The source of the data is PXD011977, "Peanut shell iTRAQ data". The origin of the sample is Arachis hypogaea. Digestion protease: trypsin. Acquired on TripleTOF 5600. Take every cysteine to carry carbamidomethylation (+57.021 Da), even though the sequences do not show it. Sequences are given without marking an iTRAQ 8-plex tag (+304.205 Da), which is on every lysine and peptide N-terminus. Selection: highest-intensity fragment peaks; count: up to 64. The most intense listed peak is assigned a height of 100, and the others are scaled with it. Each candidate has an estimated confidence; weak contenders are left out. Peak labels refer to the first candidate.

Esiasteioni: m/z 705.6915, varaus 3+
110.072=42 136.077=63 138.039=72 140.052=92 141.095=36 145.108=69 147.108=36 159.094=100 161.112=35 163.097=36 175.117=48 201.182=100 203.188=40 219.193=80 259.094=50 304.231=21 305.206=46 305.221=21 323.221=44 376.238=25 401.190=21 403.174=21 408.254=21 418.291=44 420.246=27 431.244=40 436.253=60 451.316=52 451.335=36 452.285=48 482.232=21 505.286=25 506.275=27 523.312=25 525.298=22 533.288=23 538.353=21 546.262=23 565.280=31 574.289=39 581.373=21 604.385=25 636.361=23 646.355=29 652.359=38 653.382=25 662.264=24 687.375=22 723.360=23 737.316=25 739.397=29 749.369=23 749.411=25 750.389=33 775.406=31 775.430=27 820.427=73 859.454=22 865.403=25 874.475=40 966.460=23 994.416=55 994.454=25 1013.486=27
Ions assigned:
* 175.117 = y1
* 452.285 = b1
* 874.475 = y7
* 652.359 = b3
* 775.406 = y6
* 739.397 = b4
* 523.312 = b2
* 533.288 = y4
* 723.360 = y14-H2O(2+)
* 403.174 = y3-NH3
Best hit: FAESTDAGSAVELINMR, 0.90
Mass error: -4.4 ppm | Cleavages seen: 8 of 16 | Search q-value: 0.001 | Measured neutral mass: 2114.053 Da